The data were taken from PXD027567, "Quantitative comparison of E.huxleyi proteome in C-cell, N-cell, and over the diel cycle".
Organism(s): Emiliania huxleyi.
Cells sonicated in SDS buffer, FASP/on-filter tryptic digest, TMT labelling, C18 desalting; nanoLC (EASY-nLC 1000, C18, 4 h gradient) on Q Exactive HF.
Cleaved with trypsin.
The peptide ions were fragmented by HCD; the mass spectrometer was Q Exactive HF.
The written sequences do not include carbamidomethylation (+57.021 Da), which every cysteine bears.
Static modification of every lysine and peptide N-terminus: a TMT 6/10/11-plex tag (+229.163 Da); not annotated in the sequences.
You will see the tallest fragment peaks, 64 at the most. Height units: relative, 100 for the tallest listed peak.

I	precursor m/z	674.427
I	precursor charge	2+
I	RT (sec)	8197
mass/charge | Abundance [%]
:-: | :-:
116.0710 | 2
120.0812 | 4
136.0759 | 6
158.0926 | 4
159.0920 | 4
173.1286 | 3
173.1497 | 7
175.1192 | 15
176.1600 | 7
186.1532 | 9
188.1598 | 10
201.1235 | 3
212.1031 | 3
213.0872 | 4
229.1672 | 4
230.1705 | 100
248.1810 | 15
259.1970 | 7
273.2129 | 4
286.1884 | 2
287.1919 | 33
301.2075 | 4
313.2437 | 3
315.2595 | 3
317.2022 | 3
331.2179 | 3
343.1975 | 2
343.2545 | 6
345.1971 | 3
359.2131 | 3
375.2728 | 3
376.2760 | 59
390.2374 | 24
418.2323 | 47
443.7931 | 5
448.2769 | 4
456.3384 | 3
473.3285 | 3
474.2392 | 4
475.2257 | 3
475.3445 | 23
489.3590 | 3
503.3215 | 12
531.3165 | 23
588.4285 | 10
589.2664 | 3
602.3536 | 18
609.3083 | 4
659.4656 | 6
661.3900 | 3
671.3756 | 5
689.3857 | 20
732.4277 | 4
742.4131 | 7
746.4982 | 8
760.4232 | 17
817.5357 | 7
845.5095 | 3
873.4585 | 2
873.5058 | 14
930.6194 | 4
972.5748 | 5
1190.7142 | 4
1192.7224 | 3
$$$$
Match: GMIASAIVK
Match confidence: 0.99
Competing matches: none
PTMs: only the fixed ones | Molecular formula: C55[13C]8H112N12[15N]2O15S | Monoisotopic mass: 1346.8361 Da | Share of listed intensity explained: 72% | Backbone bonds with an ion: 8 of 8 | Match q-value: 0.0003 | Source protein: Uncharacterized protein (EMIHUDRAFT_106019, R1BFX6) | Measured neutral mass: 1346.839 Da
Interpreted peaks: 376.2760 y1 +K, 475.3445 y2 +V, 588.4285 y3 +I, 659.4656 y4 +A, 746.4982 y5 +S, 817.5357 y6 +A, 930.6194 y7 +I, 287.1919 b1 +G, 418.2323 b2 +M, 531.3165 b3 +I, 602.3536 b4 +A, 689.3857 b5 +S, 760.4232 b6 +A, 873.5058 b7 +I, 972.5748 b8 +V, 671.3756 b5-H2O, 742.4131 b6-H2O, 259.1970 a1, 390.2374 a2, 503.3215 a3, 661.3900 a5, 732.4277 a6, 845.5095 a7, 343.1975 int(IASA), 230.1705 intact tag